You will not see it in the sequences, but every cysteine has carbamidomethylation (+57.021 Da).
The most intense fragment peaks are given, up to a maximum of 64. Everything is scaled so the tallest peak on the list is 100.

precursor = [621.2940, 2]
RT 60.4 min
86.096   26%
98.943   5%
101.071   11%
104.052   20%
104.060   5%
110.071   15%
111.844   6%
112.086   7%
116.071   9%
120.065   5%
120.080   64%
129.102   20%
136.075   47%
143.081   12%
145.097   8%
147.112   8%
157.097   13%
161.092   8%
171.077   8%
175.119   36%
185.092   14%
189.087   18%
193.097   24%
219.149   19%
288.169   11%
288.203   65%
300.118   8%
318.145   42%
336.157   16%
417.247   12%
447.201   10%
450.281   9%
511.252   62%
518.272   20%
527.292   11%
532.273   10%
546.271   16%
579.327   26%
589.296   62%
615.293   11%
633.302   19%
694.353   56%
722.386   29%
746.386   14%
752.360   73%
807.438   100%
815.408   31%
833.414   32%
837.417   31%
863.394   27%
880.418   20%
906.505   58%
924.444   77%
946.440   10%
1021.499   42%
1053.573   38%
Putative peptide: GYPSDTAFDLR (0.99)
Mods: none; Chemical formula: C55H80N14O19; Monoisotopic mass: 1240.5724 Da; Cleavages seen: 6 of 10; Protein: Cwfj family protein (TGME49_235350, S8ETJ3); Location: 522-532; Species: Toxoplasma gondii; Stretches of unproven order: G1-Y2, T6-D9
Ion assignments:
mz,ion
86.096,Imm-L/I
112.086,Imm-R-NH3
120.080,Imm-F
136.075,Imm-Y
175.119,y1
193.097,a2
288.203,y2
300.118,int PSD
318.145,b3
511.252,y9^2+
722.386,y6
837.417,y7
924.444,y8
1021.499,y9

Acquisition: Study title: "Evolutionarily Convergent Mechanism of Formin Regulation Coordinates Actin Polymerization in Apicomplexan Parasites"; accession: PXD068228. Source species: Toxoplasma gondii ME49. Experimental condition: strain: ME49; extract: in-gel tryptic digest. Protease: trypsin. What were the spectra measured on? Orbitrap Eclipse.